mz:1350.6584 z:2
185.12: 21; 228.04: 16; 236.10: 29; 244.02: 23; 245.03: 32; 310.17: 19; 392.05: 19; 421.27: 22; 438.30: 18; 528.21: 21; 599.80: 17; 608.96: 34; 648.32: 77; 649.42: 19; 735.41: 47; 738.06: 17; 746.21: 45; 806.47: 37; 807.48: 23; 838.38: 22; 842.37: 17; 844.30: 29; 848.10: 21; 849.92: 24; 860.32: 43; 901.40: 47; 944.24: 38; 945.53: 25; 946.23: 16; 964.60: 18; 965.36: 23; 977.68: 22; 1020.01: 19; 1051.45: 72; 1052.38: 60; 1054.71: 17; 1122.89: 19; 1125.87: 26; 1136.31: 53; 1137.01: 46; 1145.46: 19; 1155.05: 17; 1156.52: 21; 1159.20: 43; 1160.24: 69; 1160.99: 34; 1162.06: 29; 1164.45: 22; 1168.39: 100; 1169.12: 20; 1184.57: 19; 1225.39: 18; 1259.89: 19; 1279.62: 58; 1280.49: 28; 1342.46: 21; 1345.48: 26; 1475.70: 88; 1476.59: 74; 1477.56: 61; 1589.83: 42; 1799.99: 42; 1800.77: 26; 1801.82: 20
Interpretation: AYMPM[+15.9949]FGSPLNPVDISGTASPIQYK
Conf.: 0.60
Not ruled out: AYM[+15.9949]PMFGSPLNPVDISGTASPIQYK [0.40]
Annotated peaks (best match): 310.17 = y2+; 421.27 = y3-NH3+; 438.30 = y3+; 648.32 = y5+; 649.42 = y5+ isotope; 735.41 = y6+; 806.47 = y7+; 807.48 = y7+ isotope; 901.40 = b8+; 944.24 = y18++; 964.60 = y9+; 1051.45 = y10+; 1052.38 = y10+ isotope; 1168.39 = y22++; 1279.62 = y12+; 1280.49 = y12+ isotope; 1342.46 = precursor-NH3++; 1475.70 = y14+; 1476.59 = y14+ isotope; 1589.83 = y15+; 1799.99 = y17+

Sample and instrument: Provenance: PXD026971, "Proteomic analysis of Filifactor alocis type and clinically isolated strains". Sample origin: Filifactor alocis. Conditions of this sample: material: cells; medium: fastidious anaerobe agar; time: 3 days; extract: tryptic digest (PreOmics iST). Digestion: trypsin. The instrument in this experiment was Orbitrap Fusion; ions were fragmented by HCD. Fragment m/z values are accurate only to about 0.5.